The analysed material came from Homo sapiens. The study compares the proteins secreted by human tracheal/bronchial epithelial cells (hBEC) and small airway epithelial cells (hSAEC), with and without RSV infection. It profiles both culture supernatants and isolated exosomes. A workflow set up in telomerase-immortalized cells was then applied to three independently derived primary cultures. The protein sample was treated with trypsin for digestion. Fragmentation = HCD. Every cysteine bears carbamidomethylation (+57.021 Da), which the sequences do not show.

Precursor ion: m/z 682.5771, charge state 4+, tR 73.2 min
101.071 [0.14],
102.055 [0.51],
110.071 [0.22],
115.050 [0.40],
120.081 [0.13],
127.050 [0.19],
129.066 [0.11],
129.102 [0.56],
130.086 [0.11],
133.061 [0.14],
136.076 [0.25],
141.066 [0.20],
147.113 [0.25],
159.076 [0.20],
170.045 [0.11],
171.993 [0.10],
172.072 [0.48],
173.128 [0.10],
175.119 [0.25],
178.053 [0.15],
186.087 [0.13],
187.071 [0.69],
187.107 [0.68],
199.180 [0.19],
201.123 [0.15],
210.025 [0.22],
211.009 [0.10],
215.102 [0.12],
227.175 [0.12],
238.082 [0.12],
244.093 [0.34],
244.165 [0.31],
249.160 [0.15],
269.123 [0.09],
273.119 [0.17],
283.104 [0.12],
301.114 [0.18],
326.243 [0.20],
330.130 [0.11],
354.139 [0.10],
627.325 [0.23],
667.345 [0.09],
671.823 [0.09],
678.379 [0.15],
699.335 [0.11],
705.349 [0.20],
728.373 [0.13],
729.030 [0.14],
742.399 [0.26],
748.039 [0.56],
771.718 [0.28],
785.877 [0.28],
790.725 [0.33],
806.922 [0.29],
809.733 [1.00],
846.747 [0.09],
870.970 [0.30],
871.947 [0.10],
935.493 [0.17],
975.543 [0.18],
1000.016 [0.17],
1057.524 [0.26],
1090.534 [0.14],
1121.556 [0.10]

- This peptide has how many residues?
  It contains 26 residues.

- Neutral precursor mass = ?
  Multiplying (m/z − 1.00728) by 4 gives a neutral mass of 2726.279 Da.

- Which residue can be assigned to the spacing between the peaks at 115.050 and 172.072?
  The match is glycine (G): gap 57.022, residue mass 57.021.

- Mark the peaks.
  101.071 → immonium Q
102.055 → immonium E
110.071 → immonium H
115.050 → b2
120.081 → immonium F
129.066 → int. GA
159.076 → int. GE-28
172.072 → b3
175.119 → y1
186.087 → int. GGA
187.071 → int. GE
244.093 → int. GGE
273.119 → a4
283.104 → b4-18
301.114 → b4
705.349 → y17^3+
729.030 → y18^3+
742.399 → y12^2+
748.039 → y19^3+
771.718 → y20^3+
790.725 → y21^3+
806.922 → y13^2+
809.733 → y22^3+
870.970 → y14^2+
935.493 → y15^2+
975.543 → y8
1000.016 → y16^2+
1057.524 → y17^2+
1121.556 → y19^2+

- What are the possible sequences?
  GGGEGGAGADEEKEQSHRPFLMLQAR [99%]

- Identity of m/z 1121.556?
  The ion observed at m/z 1121.556 is y19^2+. It represents the last 19 residues (GADEEKEQSHRPFLMLQAR), charge 2+.